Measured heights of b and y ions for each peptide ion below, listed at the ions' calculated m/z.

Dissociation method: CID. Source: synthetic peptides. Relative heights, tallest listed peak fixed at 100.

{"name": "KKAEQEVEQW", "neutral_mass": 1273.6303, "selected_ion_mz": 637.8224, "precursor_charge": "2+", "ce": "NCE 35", "Mz": [205.097, 257.197, 293.171, 328.234, 333.156, 407.227, 457.277, 462.198, 471.748, 535.777, 561.267, 573.775, 585.336, 690.309, 714.378, 813.446, 818.368, 942.489, 947.411, 1018.448, 1070.548, 1146.543], "rel_int": [26, 4, 1, 3, 14, 2, 14, 15, 10, 100, 14, 22, 21, 6, 18, 55, 17, 62, 2, 6, 39, 14], "label": ["y(1)", "b(2)", "b(5)^2+", "b(3)", "y(2)", "b(7)^2+", "b(4)", "y(3)", "b(8)^2+", "b(9)^2+", "y(4)", "y(9)^2+", "b(5)", "y(5)", "b(6)", "b(7)", "y(6)", "b(8)", "y(7)", "y(8)", "b(9)", "y(9)"]}

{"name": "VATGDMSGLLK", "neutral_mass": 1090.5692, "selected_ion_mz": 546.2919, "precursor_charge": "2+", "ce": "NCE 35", "Mz": [171.113, 259.171, 260.197, 272.160, 329.182, 373.281, 382.205, 410.715, 430.302, 444.209, 461.239, 496.758, 517.334, 575.249, 648.375, 662.281, 719.303, 763.402, 820.423, 832.387, 921.471, 945.471, 992.508], "rel_int": [12, 1, 6, 9, 2, 1, 1, 1, 7, 7, 90, 9, 14, 3, 13, 3, 1, 14, 30, 5, 100, 6, 7], "label": ["b(2)", "y(5)^2+", "y(2)", "b(3)", "b(4)", "y(3)", "y(7)^2+", "y(8)^2+", "y(4)", "b(5)", "y(9)^2+", "y(10)^2+", "y(5)", "b(6)", "y(6)", "b(7)", "b(8)", "y(7)", "y(8)", "b(9)", "y(9)", "b(10)", "y(10)"]}

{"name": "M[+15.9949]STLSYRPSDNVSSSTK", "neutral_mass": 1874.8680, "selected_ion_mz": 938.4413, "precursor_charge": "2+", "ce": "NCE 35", "Mz": [335.193, 336.122, 419.201, 422.225, 449.206, 509.257, 511.243, 520.247, 536.238, 577.761, 589.294, 608.325, 634.782, 670.826, 684.317, 699.302, 714.342, 722.368, 727.833, 770.884, 771.349, 821.408, 837.395, 855.403, 864.924, 865.388, 924.427, 952.456, 1021.480, 1039.488, 1154.515, 1177.581, 1268.558, 1340.644, 1367.626, 1427.676, 1454.658, 1540.760, 1541.690, 1628.722, 1641.808, 1728.840, 1729.770], "rel_int": [8, 2, 1, 12, 1, 27, 1, 1, 2, 1, 1, 6, 2, 5, 7, 1, 4, 100, 4, 10, 10, 18, 7, 32, 7, 7, 1, 1, 48, 3, 78, 12, 8, 12, 26, 14, 11, 3, 11, 8, 1, 1, 6], "label": ["y(3)", "b(3)", "y(8)^2+", "y(4)", "b(4)", "y(5)", "y(10)^2+", "b(9)^2+", "b(5)", "b(10)^2+", "y(11)^2+", "y(6)", "b(11)^2+", "y(12)^2+", "b(12)^2+", "b(6)", "y(13)^2+", "y(7)", "b(13)^2+", "y(14)^2+", "b(14)^2+", "y(15)^2+", "y(8)", "b(7)", "y(16)^2+", "b(16)^2+", "y(9)", "b(8)", "y(10)", "b(9)", "b(10)", "y(11)", "b(11)", "y(12)", "b(12)", "y(13)", "b(13)", "y(14)", "b(14)", "b(15)", "y(15)", "y(16)", "b(16)"]}

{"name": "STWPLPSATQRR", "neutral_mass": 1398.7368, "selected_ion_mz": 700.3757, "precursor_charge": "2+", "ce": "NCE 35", "Mz": [331.220, 375.166, 408.228, 459.279, 464.770, 472.219, 513.296, 560.326, 585.303, 606.336, 613.320, 631.363, 656.860, 682.356, 718.395, 769.388, 815.448, 840.425, 928.532, 941.473, 1025.585, 1069.531, 1211.664, 1225.632], "rel_int": [4, 4, 33, 3, 5, 12, 100, 4, 9, 69, 3, 5, 12, 73, 4, 1, 46, 1, 8, 1, 39, 1, 1, 31], "label": ["y(2)", "b(3)", "y(7)^2+", "y(3)", "y(8)^2+", "b(4)", "y(9)^2+", "y(4)", "b(5)", "y(10)^2+", "b(11)^2+", "y(5)", "y(11)^2+", "b(6)", "y(6)", "b(7)", "y(7)", "b(8)", "y(8)", "b(9)", "y(9)", "b(10)", "y(10)", "b(11)"]}

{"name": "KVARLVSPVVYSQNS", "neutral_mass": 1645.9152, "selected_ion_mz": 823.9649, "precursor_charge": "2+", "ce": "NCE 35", "Mz": [299.208, 348.151, 426.277, 435.183, 455.309, 525.345, 568.393, 598.247, 606.877, 650.393, 667.461, 697.315, 710.383, 714.422, 754.493, 771.444, 796.384, 851.546, 893.436, 950.615, 980.468, 1049.683, 1079.537, 1192.621, 1212.746, 1299.778, 1348.722, 1419.759, 1427.837, 1518.828], "rel_int": [1, 4, 1, 10, 3, 5, 4, 21, 10, 9, 55, 13, 2, 24, 25, 62, 4, 1, 30, 37, 29, 100, 2, 1, 53, 10, 2, 4, 4, 2], "label": ["b(3)", "y(3)", "b(8)^2+", "y(4)", "b(4)", "b(10)^2+", "b(5)", "y(5)", "b(11)^2+", "b(12)^2+", "b(6)", "y(6)", "y(13)^2+", "b(13)^2+", "b(7)", "b(14)^2+", "y(7)", "b(8)", "y(8)", "b(9)", "y(9)", "b(10)", "y(10)", "y(11)", "b(11)", "b(12)", "y(12)", "y(13)", "b(13)", "y(14)"]}

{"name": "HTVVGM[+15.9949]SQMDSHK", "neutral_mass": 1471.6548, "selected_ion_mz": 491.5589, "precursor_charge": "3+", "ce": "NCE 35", "Mz": [147.113, 186.106, 219.129, 239.114, 247.640, 284.172, 309.139, 321.157, 338.182, 364.673, 371.204, 373.169, 416.685, 428.703, 437.251, 486.231, 494.223, 494.272, 518.713, 551.736, 568.247, 595.252, 617.271, 641.308, 663.782, 668.305, 728.340, 745.330, 832.362, 856.398, 987.439, 1036.419, 1102.466, 1189.498], "rel_int": [3, 2, 2, 12, 2, 5, 9, 24, 3, 42, 24, 13, 26, 6, 21, 86, 4, 4, 14, 4, 18, 5, 100, 29, 35, 74, 7, 12, 19, 10, 1, 1, 1, 1], "label": ["y(1)", "y(3)^2+", "b(4)^2+", "b(2)", "b(5)^2+", "y(2)", "y(5)^2+", "b(6)^2+", "b(3)", "b(7)^2+", "y(3)", "y(6)^2+", "y(7)^2+", "b(8)^2+", "b(4)", "y(4)", "b(9)^2+", "b(5)", "y(9)^2+", "b(10)^2+", "y(10)^2+", "b(11)^2+", "y(5)", "b(6)", "b(12)^2+", "y(12)^2+", "b(7)", "y(6)", "y(7)", "b(8)", "b(9)", "y(9)", "b(10)", "b(11)"]}

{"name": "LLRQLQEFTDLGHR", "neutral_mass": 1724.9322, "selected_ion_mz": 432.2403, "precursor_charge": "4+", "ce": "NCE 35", "Mz": [156.593, 175.119, 185.103, 192.142, 227.175, 233.458, 241.645, 256.171, 282.480, 299.159, 312.178, 312.713, 349.683, 368.181, 369.199, 376.742, 383.277, 405.875, 423.217, 441.264, 482.283, 487.738, 511.335, 514.798, 517.947, 551.767, 565.322, 597.310, 608.309, 622.835, 624.419, 672.339, 698.358, 707.888, 752.478, 776.418, 845.426, 881.520, 974.469, 1028.589, 1102.528, 1244.663], "rel_int": [4, 3, 4, 1, 13, 1, 66, 3, 3, 47, 22, 22, 15, 20, 44, 48, 8, 5, 48, 6, 9, 100, 10, 11, 1, 28, 3, 7, 3, 58, 18, 1, 7, 1, 5, 1, 1, 4, 1, 1, 1, 1], "label": ["y(2)^2+", "y(1)", "y(3)^2+", "b(3)^2+", "b(2)", "y(6)^3+", "y(4)^2+", "b(4)^2+", "y(7)^3+", "y(5)^2+", "y(2)", "b(5)^2+", "y(6)^2+", "y(9)^3+", "y(3)", "b(6)^2+", "b(3)", "y(10)^3+", "y(7)^2+", "b(7)^2+", "y(4)", "y(8)^2+", "b(4)", "b(8)^2+", "b(13)^3+", "y(9)^2+", "b(9)^2+", "y(5)", "y(10)^2+", "b(10)^2+", "b(5)", "y(11)^2+", "y(6)", "b(12)^2+", "b(6)", "b(13)^2+", "y(7)", "b(7)", "y(8)", "b(8)", "y(9)", "b(10)"]}

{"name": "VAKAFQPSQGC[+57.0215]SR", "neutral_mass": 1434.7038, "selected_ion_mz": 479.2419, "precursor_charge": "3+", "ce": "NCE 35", "Mz": [150.108, 171.113, 175.119, 211.594, 240.105, 259.160, 262.151, 299.208, 304.134, 323.190, 370.245, 371.716, 396.177, 415.232, 422.182, 460.206, 479.203, 479.261, 507.772, 517.313, 533.740, 569.259, 587.787, 607.262, 631.303, 633.306, 645.372, 668.825, 694.294, 742.425, 791.346, 829.457, 919.405, 957.515, 1014.537], "rel_int": [1, 7, 3, 1, 2, 1, 4, 2, 3, 22, 5, 7, 100, 59, 5, 19, 1, 1, 3, 13, 4, 4, 2, 53, 2, 31, 54, 9, 4, 1, 22, 5, 1, 1, 1], "label": ["b(3)^2+", "b(2)", "y(1)", "y(3)^2+", "y(4)^2+", "b(5)^2+", "y(2)", "b(3)", "y(5)^2+", "b(6)^2+", "b(4)", "b(7)^2+", "y(7)^2+", "b(8)^2+", "y(3)", "y(8)^2+", "y(4)", "b(9)^2+", "b(10)^2+", "b(5)", "y(9)^2+", "y(10)^2+", "b(11)^2+", "y(5)", "b(12)^2+", "y(11)^2+", "b(6)", "y(12)^2+", "y(6)", "b(7)", "y(7)", "b(8)", "y(8)", "b(9)", "b(10)"]}

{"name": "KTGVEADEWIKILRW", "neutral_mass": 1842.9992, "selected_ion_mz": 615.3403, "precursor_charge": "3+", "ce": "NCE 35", "Mz": [181.103, 205.097, 230.150, 258.145, 287.171, 294.187, 351.177, 358.234, 361.198, 386.240, 414.776, 474.282, 507.816, 508.738, 515.282, 565.280, 572.337, 586.320, 587.366, 629.851, 665.369, 685.869, 701.346, 715.461, 729.891, 742.411, 779.425, 807.936, 820.462, 828.545, 830.389, 858.459, 1014.625, 1016.468, 1129.552, 1143.667, 1257.647, 1258.694, 1329.731, 1370.731, 1458.774, 1557.842], "rel_int": [1, 1, 1, 1, 1, 1, 1, 4, 3, 1, 3, 9, 11, 3, 1, 1, 32, 1, 20, 2, 8, 3, 12, 20, 14, 1, 4, 46, 2, 5, 7, 100, 2, 5, 5, 2, 1, 1, 1, 1, 1, 1], "label": ["y(2)^2+", "y(1)", "b(2)", "b(5)^2+", "b(3)", "y(4)^2+", "b(7)^2+", "y(5)^2+", "y(2)", "b(4)", "y(6)^2+", "y(3)", "y(7)^2+", "b(9)^2+", "b(5)", "b(10)^2+", "y(8)^2+", "b(6)", "y(4)", "y(9)^2+", "y(10)^2+", "b(12)^2+", "b(7)", "y(5)", "y(11)^2+", "b(13)^2+", "y(12)^2+", "y(13)^2+", "b(14)^2+", "y(6)", "b(8)", "y(14)^2+", "y(7)", "b(9)", "b(10)", "y(8)", "b(11)", "y(9)", "y(10)", "b(12)", "y(11)", "y(12)"]}

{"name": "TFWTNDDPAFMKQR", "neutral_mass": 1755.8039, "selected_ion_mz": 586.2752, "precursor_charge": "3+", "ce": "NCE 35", "Mz": [175.119, 216.140, 249.123, 303.178, 355.194, 431.272, 435.203, 439.239, 496.753, 536.250, 554.266, 562.313, 611.288, 650.293, 661.812, 709.381, 727.824, 765.320, 780.419, 791.853, 828.385, 877.471, 880.347, 977.400, 992.498, 1048.437, 1107.525, 1221.568], "rel_int": [1, 1, 54, 2, 8, 2, 19, 74, 11, 13, 23, 4, 31, 3, 100, 2, 2, 4, 1, 3, 4, 18, 8, 1, 3, 1, 1, 1], "label": ["y(1)", "y(3)^2+", "b(2)", "y(2)", "y(5)^2+", "y(3)", "b(3)", "y(7)^2+", "y(8)^2+", "b(4)", "y(9)^2+", "y(4)", "y(10)^2+", "b(5)", "y(11)^2+", "y(5)", "b(12)^2+", "b(6)", "y(6)", "b(13)^2+", "y(13)^2+", "y(7)", "b(7)", "b(8)", "y(8)", "b(9)", "y(9)", "y(10)"]}